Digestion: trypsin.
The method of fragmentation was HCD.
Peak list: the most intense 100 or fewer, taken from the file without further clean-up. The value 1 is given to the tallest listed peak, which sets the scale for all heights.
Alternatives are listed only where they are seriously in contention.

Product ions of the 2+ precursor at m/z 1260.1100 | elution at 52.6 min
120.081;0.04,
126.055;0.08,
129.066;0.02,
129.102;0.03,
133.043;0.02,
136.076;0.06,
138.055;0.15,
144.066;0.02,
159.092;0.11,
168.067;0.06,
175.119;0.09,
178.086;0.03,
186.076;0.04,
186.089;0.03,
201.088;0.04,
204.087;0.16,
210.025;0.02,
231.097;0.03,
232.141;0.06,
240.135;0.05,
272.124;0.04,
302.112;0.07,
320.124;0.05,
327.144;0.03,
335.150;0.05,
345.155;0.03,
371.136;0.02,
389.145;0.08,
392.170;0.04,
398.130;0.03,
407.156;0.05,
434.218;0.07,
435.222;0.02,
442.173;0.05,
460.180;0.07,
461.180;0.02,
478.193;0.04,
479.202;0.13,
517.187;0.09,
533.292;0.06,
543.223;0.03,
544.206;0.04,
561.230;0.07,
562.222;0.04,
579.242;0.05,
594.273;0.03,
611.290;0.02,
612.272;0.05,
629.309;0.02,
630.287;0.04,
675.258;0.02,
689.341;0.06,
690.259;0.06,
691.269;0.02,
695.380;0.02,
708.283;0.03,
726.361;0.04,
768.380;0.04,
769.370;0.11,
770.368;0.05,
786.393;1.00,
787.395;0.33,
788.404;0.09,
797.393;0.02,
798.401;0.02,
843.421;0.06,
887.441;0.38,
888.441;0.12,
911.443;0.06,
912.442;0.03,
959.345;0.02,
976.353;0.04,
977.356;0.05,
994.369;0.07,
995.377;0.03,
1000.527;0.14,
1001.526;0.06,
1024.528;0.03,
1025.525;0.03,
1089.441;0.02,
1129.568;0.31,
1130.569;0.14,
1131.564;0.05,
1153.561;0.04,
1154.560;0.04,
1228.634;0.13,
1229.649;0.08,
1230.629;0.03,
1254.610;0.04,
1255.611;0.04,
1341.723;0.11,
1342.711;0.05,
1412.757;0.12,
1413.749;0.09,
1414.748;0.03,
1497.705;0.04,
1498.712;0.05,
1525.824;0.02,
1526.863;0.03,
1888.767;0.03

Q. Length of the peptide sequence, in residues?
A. Residues: 23.

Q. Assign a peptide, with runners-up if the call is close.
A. [+42.0106]-YNSATEGNDIALVEITPPISC[+57.0215]GR
How sure: firm, 99%
Not ruled out: n/a

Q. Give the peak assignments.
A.
786.393 → y7
887.441 → y8
787.395 → y7+i
1129.568 → y10
1130.569 → y10+i
1000.527 → y9
479.202 → y4
1228.634 → y11
888.441 → y8+i
1412.757 → y13
769.370 → y7-NH3
1341.723 → y12
175.119 → y1
788.404 → y7+2i
1413.749 → y13+i
389.145 → b3-H2O
561.230 → b5-H2O
302.112 → b2-H2O
994.369 → b9
460.180 → b4-H2O
1001.526 → y9+i
136.076 → Imm-Y
232.141 → y2
689.341 → y6
407.156 → b3
770.368 → y7-NH3+i
320.124 → b2
579.242 → b5
977.356 → b9-NH3
1131.564 → y10+2i
392.170 → y3
768.380 → y7-H2O
478.193 → b4
708.283 → b6
995.377 → b9+i
178.086 → a1
1414.748 → y13+2i
231.097 → int(TE)
461.180 → b4-H2O+i
1089.441 → b10-H2O
133.043 → Imm-C(cam)

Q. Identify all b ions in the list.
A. b2, b3, b4, b5, b6 and b9.